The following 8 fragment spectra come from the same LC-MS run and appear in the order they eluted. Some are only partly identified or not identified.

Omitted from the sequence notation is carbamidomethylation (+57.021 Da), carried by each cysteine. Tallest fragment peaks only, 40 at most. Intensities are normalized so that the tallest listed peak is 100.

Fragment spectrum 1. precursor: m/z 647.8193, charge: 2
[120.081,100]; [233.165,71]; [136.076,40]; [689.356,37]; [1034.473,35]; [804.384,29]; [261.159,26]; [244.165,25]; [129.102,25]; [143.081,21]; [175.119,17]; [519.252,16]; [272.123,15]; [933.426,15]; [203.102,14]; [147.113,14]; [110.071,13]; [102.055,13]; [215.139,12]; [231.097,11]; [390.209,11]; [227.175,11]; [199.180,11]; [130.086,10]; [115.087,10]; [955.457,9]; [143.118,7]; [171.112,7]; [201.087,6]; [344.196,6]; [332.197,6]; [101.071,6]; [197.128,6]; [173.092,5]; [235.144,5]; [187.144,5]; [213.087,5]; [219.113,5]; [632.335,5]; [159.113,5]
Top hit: FLTEN[Deamidated]GIENTR
Reliability: 99%
Elemental formula: C55H87N15O21; Intensity explained: 65%
Identified fragments: y1 175.12; y3 390.21; y4 519.25; y5 632.34; y6 689.36; y7 804.38; y8 933.43; y9 1034.47; b2 261.16; b3-H2O 344.20; a2 233.17; int. GI-CO 143.12; int. GI 171.11; int. LT-CO 187.14; int. LT-H2O 197.13; int. TE-CO 203.10; int. TE-H2O 213.09; int. LT 215.14; int. TE 231.10; E immonium 102.06; F immonium 120.08

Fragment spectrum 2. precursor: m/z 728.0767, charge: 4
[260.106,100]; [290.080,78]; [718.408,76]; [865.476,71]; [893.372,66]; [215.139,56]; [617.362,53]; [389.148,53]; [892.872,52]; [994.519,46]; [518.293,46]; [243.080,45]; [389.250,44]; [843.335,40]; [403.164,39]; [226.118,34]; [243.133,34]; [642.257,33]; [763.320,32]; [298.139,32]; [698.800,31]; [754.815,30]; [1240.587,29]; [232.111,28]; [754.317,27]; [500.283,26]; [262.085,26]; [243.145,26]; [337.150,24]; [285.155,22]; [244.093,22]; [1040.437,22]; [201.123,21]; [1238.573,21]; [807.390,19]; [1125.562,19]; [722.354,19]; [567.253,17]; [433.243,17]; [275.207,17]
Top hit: VCELLENHYHDMQDMEFTVENKK
Reliability: 75%
Identified fragments: y2 275.21; y3 389.25; y4 518.29; y5 617.36; y6 718.41; y7 865.48; y7 2+ 433.24; y8 994.52; y9 1125.56; y10 1240.59; b2 260.11; b3 389.15; b14 2+ 892.87; y4-H2O 500.28; a2 232.11; int. TV 201.12; int. EL-CO 215.14; int. EL 243.13; int. NK 243.15; int. EN 244.09; int. CE-CO 262.09; int. CE 290.08; int. CEL 403.16; b14 2+ isotope 893.37

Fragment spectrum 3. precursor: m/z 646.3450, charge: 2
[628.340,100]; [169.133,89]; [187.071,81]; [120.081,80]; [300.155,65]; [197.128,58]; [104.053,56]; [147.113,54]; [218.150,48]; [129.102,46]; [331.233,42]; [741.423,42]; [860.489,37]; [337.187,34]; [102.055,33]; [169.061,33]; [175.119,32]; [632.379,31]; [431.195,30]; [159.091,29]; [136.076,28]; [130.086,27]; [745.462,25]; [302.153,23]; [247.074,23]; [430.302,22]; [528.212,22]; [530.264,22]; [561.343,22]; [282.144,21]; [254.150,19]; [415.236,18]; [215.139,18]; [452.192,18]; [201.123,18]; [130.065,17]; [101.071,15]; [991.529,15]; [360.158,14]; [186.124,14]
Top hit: EGLMDLAMVIAK at M+1
Reliability: 99%
Elemental formula: C56H99N13O17S2; Intensity explained: 57%
Identified fragments: y1 147.11; y2 218.15; y3 331.23; y4 430.30; y5 561.34; y6 632.38; y7 745.46; y8 860.49; y9 991.53; b2 187.07; b3 300.16; b4 431.20; y1-H2O 129.10; y1-NH3 130.09; y2-NH3 201.12; b2-H2O 169.06; b3-H2O 282.14; b5-H2O 528.21; a1 102.06; int. MD 247.07; int. GLM 302.15; int. LMD 360.16; int. LAMV 415.24; M immonium 104.05

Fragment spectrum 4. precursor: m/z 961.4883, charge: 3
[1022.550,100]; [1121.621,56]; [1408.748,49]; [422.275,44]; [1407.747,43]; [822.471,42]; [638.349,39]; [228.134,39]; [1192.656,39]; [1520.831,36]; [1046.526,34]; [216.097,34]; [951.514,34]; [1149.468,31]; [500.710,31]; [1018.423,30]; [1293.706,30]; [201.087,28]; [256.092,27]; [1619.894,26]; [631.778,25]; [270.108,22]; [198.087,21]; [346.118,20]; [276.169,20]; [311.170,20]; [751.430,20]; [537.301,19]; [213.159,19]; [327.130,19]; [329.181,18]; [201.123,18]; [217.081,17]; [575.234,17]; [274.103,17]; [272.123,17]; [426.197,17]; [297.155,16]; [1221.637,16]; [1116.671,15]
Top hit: AVGSEANCASAMIVLNTAVAEALTDFKK at M+1
Reliability: 99%
Elemental formula: C123H205N33O42S2; Intensity explained: 83%
Identified fragments: y3 422.28; y4 537.30; y5 638.35; y6 751.43; y7 822.47; y8 951.51; y9 1022.55; y10 1121.62; y11 1192.66; y12 1293.71; y13 1407.75; y14 1520.83; y15 1619.89; b3 228.13; b11 1018.42; b12 1149.47; b4-H2O 297.16; b5-H2O 426.20; int. NT-H2O 198.09; int. EA 201.09; int. IV 213.16; int. NT 216.10; int. SE 217.08; int. GSE-H2O 256.09; int. AEA 272.12; int. GSE 274.10; int. FK 276.17; int. LNT-H2O 311.17; int. LNT 329.18; int. ANC 346.12; y13 isotope 1408.75

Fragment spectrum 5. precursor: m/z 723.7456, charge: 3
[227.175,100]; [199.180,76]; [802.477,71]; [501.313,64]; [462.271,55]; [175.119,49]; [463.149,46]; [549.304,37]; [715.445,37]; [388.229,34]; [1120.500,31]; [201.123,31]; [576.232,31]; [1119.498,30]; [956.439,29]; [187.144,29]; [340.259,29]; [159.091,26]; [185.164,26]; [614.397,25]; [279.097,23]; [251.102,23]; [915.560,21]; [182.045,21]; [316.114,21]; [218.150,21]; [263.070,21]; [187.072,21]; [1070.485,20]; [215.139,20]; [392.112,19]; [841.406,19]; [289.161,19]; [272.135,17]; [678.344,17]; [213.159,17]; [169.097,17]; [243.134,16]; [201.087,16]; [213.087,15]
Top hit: LLIVAEDIEGEALSTLIVNR at M+1
Reliability: 99%
Elemental formula: C96H166N24O32; Intensity explained: 59%
Identified fragments: y1 175.12; y2 289.16; y3 388.23; y4 501.31; y5 614.40; y6 715.45; y7 802.48; y8 915.56; b2 227.18; b3 340.26; y2-NH3 272.14; a2 199.18; int. IV-CO 185.16; int. EG 187.07; int. TL-CO 187.14; int. AE 201.09; int. LS 201.12; int. IV 213.16; int. TL 215.14; int. IE 243.13; int. AED 316.11

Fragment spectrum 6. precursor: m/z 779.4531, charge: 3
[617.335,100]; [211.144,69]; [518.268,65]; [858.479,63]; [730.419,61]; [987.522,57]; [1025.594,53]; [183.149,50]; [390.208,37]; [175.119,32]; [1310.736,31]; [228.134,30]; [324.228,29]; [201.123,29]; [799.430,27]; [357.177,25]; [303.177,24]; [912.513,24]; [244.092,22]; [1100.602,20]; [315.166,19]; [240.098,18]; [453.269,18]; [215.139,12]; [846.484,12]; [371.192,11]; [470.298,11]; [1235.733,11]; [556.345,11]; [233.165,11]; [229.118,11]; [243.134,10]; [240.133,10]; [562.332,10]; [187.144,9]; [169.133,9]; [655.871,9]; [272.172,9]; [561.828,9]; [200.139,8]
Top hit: KISNIQDLLPLLEQIVQSGAR at M+1
Reliability: 99%
Elemental formula: C103H179N29O32; Intensity explained: 92%
Identified fragments: y1 175.12; y3 303.18; y4 390.21; y5 518.27; y6 617.34; y7 730.42; y8 858.48; y9 987.52; y10 1100.60; y12 1310.74; y12 2+ 655.87; b5 556.35; b7 799.43; b8 912.51; b9 1025.59; b10 2+ 561.83; b11 1235.73; int. LP-CO 183.15; int. NI-CO 200.14; int. IS 201.12; int. LP 211.14; int. LE-CO 215.14; int. NI 228.13; int. DL 229.12; int. LE 243.13; int. QD 244.09; int. ISN 315.17; int. LLP 324.23; int. IQD 357.18; int. LEQ 371.19; int. PLLE 453.27; b10 2+ isotope 562.33

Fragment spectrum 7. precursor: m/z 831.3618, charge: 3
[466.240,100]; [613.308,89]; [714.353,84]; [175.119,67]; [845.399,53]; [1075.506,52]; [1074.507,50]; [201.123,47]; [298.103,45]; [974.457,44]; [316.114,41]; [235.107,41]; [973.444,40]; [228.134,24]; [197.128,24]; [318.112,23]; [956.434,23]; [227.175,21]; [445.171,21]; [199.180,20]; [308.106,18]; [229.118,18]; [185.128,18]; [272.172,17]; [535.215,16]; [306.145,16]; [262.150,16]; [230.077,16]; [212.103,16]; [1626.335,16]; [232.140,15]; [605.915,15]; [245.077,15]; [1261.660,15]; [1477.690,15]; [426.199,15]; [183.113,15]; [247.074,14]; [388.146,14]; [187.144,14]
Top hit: EADFFCFGTNDLTQMTFGFSR at M+1
Reliability: 80%
Other contenders: EADFFCFGTN[Deamidated]DLTQMTFGFSR 10%
Identified fragments for the first candidate: y1 175.12; y2 262.15; y4 466.24; y5 613.31; y6 714.35; y7 845.40; y8 973.44; y9 1074.51; b3 316.11; y8-NH3 956.43; b3-H2O 298.10; b4-H2O 445.17; int. DL-CO 201.12; int. DL 229.12; int. ND 230.08; int. FS 235.11; int. FGT 306.15; int. FC 308.11; int. GTND 388.15; y9 isotope 1075.51

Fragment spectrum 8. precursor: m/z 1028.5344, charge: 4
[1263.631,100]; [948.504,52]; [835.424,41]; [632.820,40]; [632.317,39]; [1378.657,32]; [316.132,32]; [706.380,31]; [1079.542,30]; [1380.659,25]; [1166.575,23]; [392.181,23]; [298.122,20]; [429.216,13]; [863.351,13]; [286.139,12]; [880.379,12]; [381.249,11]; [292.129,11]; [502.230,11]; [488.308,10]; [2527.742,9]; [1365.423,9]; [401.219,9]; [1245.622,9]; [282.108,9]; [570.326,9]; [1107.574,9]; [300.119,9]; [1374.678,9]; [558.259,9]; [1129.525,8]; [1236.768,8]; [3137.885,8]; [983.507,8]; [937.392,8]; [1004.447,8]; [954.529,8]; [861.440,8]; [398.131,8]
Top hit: GYSSNSGNIGPLLIVDGLKVDNIQYLDPSMIESMEVLK at M+2
Reliability: 85%
Elemental formula: C181H294N44O60S2; Intensity explained: 81%
Identified fragments: y4 488.31; y6 706.38; y7 835.42; y8 948.50; y9 1079.54; y10 1166.58; y11 1263.63; y11 2+ 632.32; y12 1378.66; b9 880.38; b10 937.39; b22 2+ 1107.57; y11-H2O 1245.62; b9-NH3 863.35; b12-H2O 1129.53; int. DPS-H2O 282.11; int. DGL 286.14; int. QY 292.13; int. PSM-H2O 298.12; int. DPS 300.12; int. PSM 316.13; int. IGPL 381.25; int. YLD 392.18; int. PSMI 429.22; int. PSMIE 558.26; y11 2+ isotope 632.82

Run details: Protease used: trypsin. Instrument used: Q Exactive. Fragmentation used: HCD.